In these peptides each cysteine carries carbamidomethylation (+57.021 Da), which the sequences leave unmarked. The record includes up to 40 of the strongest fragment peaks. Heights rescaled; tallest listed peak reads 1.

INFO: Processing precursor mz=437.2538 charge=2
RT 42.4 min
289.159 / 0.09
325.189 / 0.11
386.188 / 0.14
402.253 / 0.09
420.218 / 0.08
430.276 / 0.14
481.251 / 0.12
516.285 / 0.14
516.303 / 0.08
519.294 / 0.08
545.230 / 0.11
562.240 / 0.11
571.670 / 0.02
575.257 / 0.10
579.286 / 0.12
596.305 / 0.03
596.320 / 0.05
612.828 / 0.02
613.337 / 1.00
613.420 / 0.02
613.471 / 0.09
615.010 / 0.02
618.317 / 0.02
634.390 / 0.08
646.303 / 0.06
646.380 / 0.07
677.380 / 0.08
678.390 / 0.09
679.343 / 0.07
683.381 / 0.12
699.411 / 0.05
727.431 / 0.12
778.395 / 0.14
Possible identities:
1. FLPNLNR - high, 98%
Modifications: none
Formula: C40H64N12O10
Theoretical neutral mass: 872.4868 Da
Precursor error: +7.1 ppm
Backbone bonds with an ion: 4 of 6
Protein match: Lipopolysaccharide biosynthesis protein (Fjoh_0352, A5FN30)
Protein positions: 152-158
Species: Flavobacterium johnsoniae
Stretches of unproven order: F1-L2, N6-R7
Assignments: y5 (613.34) | y4 (516.29) | int LPN (325.19) | y2 (289.16) | y3 (402.25) | y5-NH3 (596.32)

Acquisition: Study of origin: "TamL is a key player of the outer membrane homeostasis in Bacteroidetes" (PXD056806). Organism of origin: Flavobacterium johnsoniae. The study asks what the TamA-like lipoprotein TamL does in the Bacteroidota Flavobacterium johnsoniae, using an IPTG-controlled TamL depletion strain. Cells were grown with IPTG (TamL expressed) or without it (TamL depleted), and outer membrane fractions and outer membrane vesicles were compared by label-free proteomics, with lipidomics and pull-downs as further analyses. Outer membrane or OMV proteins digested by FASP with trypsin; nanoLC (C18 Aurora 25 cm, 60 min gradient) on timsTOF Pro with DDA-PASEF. The sample: medium: CYE medium. Cleavage enzyme: trypsin. Analysis was carried out on timsTOF Pro.